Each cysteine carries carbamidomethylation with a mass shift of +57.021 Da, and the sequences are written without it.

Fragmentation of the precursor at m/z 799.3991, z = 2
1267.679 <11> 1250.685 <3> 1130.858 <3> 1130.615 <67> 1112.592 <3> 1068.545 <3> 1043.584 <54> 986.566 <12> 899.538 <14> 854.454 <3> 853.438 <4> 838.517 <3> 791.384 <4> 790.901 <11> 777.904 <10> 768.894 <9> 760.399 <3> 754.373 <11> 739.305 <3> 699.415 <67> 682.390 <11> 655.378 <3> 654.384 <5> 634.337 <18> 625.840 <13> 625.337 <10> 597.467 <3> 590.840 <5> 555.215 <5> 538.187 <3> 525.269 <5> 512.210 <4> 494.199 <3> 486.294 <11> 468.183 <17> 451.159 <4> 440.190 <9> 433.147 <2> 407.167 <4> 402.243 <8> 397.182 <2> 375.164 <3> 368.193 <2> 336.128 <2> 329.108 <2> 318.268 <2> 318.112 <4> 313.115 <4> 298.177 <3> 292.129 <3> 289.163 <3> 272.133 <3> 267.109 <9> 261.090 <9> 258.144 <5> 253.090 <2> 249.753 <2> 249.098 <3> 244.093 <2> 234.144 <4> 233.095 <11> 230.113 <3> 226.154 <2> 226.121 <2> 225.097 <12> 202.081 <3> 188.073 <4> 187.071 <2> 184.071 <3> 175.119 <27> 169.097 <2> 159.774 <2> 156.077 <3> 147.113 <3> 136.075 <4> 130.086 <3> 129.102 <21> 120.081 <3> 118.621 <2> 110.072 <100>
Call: [Carbamyl]-GTEHSGSTVPSILNR
Assignment confidence: high
Formula: C65H108N22O25; Precursor mass error: -1.2 ppm; Matched intensity: 69%; Bond coverage: 10 of 14; Organism: Homo sapiens; Observed mass: 1596.784 Da
Marked peaks:
110.072  imm. H
175.119  y1
184.071  b2-H2O
202.081  b2
225.097  internal-HS
249.098  internal-EH-H2O
267.109  internal-EH
272.133  y2-NH3
289.163  y2
298.177  internal-TVP
313.115  b3-H2O
402.243  y3
440.190  a4
468.183  b4
555.215  b5
625.337  y12-H2O^2
625.840  y12-NH3^2
634.337  y12^2
682.390  y6-NH3
699.415  y6
790.901  parent-NH3^2
899.538  y8
986.566  y9
1043.584  y10
1112.592  y11-H2O
1130.615  y11
1267.679  y12

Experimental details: The sample comes from Homo sapiens. The sample: material: lung tissue; clinical group: lung squamous cell carcinoma tumor; method: label-free LC-MS/MS, Q Exactive, basic reversed-phase fractionation; fraction: bRPLC fraction 01. Digest: trypsin. Precursors were fragmented using HCD.